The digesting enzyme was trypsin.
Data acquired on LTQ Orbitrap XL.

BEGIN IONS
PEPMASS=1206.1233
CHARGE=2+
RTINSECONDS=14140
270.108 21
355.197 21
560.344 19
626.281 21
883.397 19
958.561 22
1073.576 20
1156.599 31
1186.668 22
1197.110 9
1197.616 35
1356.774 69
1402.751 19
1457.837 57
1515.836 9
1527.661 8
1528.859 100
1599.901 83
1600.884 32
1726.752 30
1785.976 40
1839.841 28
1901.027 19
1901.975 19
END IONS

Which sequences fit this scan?
  GPDIQDWAATGLLDADVLKDVAK	0.95

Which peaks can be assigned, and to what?
m/z 560.344: y5
m/z 958.561: y9
m/z 1073.576: y10
m/z 1186.668: y11
m/z 1356.774: y13
m/z 1457.837: y14
m/z 1528.859: y15
m/z 1599.901: y16
m/z 1785.976: y17
m/z 1901.027: y18
m/z 270.108: b3
m/z 626.281: b6
m/z 883.397: b8
m/z 1197.110: parent-H2O(2+)
m/z 1197.616: parent-NH3(2+)

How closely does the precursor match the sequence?
The theoretical value, m/z 1206.1263, yields a relative error of -2.5 ppm.

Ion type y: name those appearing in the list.
y5, y9, y10, y11, y13, y14, y15, y16, y17 and y18.